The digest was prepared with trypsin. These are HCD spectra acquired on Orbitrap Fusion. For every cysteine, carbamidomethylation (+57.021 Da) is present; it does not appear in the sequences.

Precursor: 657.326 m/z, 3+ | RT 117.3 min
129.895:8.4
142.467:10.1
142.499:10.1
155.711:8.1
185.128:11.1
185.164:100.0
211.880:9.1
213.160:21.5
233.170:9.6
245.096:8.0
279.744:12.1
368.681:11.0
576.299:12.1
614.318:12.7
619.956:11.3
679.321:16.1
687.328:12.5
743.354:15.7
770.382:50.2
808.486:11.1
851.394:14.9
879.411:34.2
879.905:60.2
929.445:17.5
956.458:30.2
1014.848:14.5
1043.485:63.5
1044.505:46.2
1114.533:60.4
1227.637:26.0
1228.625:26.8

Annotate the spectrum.
185.128 y1
576.299 y4
770.382 y6
956.458 y7
1043.485 y8
1114.533 y9
1227.637 y10
879.411 y15²⁺
213.160 b2
614.318 b6
743.354 b7
185.164 a2

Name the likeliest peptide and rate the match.
LVGSQEELASWGHEYVR[Label:13C(6)15N(4)]
Confidence: 0.99

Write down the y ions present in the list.
y1, y4, y6, y7, y8, y9, y10 and y15.

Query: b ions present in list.
b2, b6 and b7.

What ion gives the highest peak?
m/z 185.164, ion a2, the first 2 residues (LV), charge 1+, minus CO.